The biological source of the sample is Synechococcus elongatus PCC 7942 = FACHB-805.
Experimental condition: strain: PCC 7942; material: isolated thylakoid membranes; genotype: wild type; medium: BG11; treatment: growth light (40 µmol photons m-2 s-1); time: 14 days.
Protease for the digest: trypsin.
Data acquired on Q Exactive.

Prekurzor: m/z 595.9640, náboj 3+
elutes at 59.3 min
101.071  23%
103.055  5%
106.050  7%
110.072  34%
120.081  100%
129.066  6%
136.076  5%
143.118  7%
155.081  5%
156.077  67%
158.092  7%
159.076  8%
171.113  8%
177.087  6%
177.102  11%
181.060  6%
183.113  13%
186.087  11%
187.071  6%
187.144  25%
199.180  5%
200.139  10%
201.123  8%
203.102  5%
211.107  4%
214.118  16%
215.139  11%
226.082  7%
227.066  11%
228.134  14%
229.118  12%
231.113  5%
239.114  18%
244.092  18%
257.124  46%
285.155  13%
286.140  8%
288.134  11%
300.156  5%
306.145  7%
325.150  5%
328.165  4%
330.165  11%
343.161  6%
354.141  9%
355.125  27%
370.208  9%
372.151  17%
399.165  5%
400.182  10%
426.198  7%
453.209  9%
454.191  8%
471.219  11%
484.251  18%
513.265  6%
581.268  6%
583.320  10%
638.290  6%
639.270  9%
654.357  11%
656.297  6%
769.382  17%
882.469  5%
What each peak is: a1 (101.07) | imm(H) (110.07) | imm(F) (120.08) | y2^2+ (129.07) | int. AV-28 (143.12) | y1 (156.08) | int. QG-28 (158.09) | int. DA-28 (159.08) | int. AV (171.11) | int. QG (186.09) | int. DA (187.07) | int. TL-28 (187.14) | int. QV-28 (200.14) | int. LD-28 (201.12) | int. VN (214.12) | int. TL (215.14) | b2-18 (226.08) | b2-17 (227.07) | int. QV (228.13) | int. LD (229.12) | y2-18 (239.11) | b2 (244.09) | y2 (257.12) | int. VQG (285.16) | int. DAV (286.14) | int. GFT-18 (288.13) | int. LDA (300.16) | int. GFT (306.15) | int. TLD (330.17) | int. DQV (343.16) | b3-18 (354.14) | b3-17 (355.13) | y3 (370.21) | b3 (372.15) | int. DAVN (400.18) | b4-18 (453.21) | b4-17 (454.19) | b4 (471.22) | y4 (484.25) | b5-18 (581.27) | y5 (583.32) | b6-18 (638.29) | b6-17 (639.27) | y6 (654.36) | b6 (656.30) | y7 (769.38) | y8 (882.47)
Match: QDQVQGFTLDAVNITH (confidence 0.99)
Elemental formula: C77H120N22O27
Explained intensity: 87%
Bond coverage: 12 of 15
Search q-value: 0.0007
Source protein: DUF1400 domain-containing protein (Synpcc7942_0834, Q31Q04)
Neutral mass: 1784.870 Da
Termini: one end was not made by the enzyme
Residues whose order the peaks leave open: Q1-D2, Q5-G6, F7-T8